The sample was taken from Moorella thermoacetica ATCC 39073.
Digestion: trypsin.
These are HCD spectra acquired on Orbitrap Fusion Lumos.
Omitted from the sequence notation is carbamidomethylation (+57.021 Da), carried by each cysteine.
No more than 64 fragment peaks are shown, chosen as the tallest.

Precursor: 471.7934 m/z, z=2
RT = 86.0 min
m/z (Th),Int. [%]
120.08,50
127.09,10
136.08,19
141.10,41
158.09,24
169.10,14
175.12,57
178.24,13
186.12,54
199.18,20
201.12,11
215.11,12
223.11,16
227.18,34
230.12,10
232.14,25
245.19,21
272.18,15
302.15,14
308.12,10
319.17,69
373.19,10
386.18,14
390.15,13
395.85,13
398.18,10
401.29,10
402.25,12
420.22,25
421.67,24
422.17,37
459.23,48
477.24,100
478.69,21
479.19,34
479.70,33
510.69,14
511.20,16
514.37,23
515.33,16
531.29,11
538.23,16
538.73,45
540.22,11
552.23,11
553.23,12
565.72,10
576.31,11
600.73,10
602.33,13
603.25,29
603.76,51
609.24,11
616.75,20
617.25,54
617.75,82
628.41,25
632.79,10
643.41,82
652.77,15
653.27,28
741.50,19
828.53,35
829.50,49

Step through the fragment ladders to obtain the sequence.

The 2+ precursor ion, m/z 471.7934, has neutral mass 941.572 Da.

y ions, from the C-terminus, starting at water plus a proton (19.018):
y1 175.12: +156.10 = R
y3 401.29: +226.17 = perhaps L/I + L/I
y4 514.37: +113.08 = L/I
y5 643.41: +129.04 = E
y6 829.50: +186.09 = W
Delta (MH+ - last y): 113.08 = L/I

These steps get as far as LWEL[gap 226.17]R, leaving the gaps open. L stands for leucine or isoleucine, which have the same mass.

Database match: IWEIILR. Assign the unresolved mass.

226.17 = IL (calculated 226.168)
Total: 941.570 Da calculated, 941.572 Da from the precursor.

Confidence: firm
Peak identities:
ion	m/z
y5	643.41
y1	175.12
y6	829.50
y1-NH3	158.09
y4	514.37
a2	272.18
y3	401.29